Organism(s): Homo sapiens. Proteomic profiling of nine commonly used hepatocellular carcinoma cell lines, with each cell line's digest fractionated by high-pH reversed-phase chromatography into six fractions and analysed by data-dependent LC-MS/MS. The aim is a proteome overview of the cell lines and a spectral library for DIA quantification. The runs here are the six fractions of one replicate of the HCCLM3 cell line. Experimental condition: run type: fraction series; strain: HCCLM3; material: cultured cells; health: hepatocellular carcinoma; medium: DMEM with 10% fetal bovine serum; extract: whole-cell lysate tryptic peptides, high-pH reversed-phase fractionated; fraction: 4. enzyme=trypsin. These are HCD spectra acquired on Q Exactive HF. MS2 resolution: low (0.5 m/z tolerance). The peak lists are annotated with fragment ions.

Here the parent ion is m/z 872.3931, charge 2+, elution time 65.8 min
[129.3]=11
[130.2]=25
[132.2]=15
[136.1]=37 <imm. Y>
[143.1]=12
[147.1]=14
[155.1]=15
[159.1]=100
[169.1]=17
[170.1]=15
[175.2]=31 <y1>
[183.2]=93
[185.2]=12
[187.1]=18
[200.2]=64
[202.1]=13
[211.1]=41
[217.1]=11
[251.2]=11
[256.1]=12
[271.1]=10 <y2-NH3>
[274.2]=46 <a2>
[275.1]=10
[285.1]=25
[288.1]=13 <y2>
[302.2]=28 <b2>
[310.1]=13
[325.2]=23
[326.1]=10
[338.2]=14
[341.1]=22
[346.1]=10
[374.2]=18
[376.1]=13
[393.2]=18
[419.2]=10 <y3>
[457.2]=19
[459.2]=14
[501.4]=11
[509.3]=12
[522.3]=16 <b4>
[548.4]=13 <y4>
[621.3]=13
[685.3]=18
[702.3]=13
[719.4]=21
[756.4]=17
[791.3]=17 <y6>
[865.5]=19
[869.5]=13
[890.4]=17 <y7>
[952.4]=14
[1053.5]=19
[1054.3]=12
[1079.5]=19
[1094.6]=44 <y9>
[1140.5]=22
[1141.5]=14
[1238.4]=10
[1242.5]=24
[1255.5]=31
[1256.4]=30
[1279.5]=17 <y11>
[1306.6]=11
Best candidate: WDYGQGFVNEEMIR
Confidence: secure, 99%
Alternative assignments: none close
Precursor error: -0.3 ppm; Share of listed intensity explained: 22%; Bond coverage: 10 of 13; Source protein: NADH-cytochrome b5 reductase 3 (CYB5R3, P00387); Residues: 246-259; Species: Homo sapiens